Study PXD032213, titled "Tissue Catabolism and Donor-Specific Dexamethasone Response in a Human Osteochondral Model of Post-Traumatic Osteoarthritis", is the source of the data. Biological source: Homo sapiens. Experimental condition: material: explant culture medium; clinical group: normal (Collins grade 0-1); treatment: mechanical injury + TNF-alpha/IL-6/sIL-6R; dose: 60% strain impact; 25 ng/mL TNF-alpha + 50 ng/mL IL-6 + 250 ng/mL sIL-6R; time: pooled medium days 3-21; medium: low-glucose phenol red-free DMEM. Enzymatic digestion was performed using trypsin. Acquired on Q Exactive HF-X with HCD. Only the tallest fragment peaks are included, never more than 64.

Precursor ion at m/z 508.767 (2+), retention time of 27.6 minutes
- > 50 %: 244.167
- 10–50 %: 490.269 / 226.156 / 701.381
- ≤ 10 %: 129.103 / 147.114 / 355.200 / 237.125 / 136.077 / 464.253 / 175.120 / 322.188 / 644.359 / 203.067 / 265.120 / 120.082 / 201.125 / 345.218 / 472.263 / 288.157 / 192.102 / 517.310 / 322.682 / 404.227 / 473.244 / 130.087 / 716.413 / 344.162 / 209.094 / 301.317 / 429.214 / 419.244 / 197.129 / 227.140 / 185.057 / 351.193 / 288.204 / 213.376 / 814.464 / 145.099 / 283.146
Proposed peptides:
#1 SDLGPQMLR (90%)
Modifications: none
Molecular formula: C42H73N13O14S
Backbone bonds with an ion: 6 of 8
Taxon: Homo sapiens
Precursor neutral mass: 1015.519 Da
Cleavage: one end was not made by the enzyme
What each peak is: y6 (701.38), y1 (175.12), y5 (644.36), b2 (203.07), a3 (288.16), y5^2 (322.68), y3 (419.24), b2-18 (185.06), y6^2 (351.19), y2 (288.20), y7 (814.46)